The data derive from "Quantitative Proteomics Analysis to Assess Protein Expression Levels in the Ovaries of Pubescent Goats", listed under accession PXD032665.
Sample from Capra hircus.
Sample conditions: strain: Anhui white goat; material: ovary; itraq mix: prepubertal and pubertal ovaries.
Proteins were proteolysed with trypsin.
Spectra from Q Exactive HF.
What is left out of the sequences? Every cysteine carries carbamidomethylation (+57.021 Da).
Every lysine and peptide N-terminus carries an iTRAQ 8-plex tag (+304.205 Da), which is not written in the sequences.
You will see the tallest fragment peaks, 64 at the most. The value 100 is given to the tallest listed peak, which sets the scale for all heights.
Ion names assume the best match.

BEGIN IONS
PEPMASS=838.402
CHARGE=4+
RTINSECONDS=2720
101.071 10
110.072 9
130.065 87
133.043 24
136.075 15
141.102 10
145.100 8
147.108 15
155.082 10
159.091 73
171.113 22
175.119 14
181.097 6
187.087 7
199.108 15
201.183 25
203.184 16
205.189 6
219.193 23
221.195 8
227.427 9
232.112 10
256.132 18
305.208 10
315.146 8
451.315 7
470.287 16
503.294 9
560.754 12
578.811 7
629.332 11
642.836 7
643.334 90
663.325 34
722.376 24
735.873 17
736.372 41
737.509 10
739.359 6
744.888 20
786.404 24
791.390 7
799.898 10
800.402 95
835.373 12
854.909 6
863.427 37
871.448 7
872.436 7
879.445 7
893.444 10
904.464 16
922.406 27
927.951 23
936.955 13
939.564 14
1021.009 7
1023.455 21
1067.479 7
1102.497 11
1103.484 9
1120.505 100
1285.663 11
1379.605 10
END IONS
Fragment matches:
mz,ion
175.12,y1
503.29,y5
663.33,y6
835.37,y8
922.41,y9
1023.46,y10
1120.51,y11
560.75,y11++
1379.61,y13
737.51,b1
939.56,b3
470.29,b3++
578.81,b5++
1285.66,b6
643.33,b6++
736.37,b7++
800.40,b8++
893.44,b9++
936.96,b10++
1102.50,y11-H2O
1103.48,y11-NH3
791.39,b8-H2O++
927.95,b10-H2O++
171.11,int. GL
181.10,int. PT-H2O
199.11,int. PT
315.15,int. WQ
101.07,Q immonium
133.04,C(cam) immonium
159.09,W immonium
Proposed peptides:
1. KSDCGEWQWSVCVPTSGDCGLGTR - confident
Modifications: only the fixed ones
Chemical formula: C127[13C]14H220N40[15N]2O46S3
Theoretical neutral mass: 3349.5739 Da
Matched intensity: 60%
Bonds covered: 16 of 23
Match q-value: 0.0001
Precursor neutral mass: 3349.579 Da
Order not fixed by the main ion series: S2-D3, C4-G5, C12-V13, G17-D18, G20-T23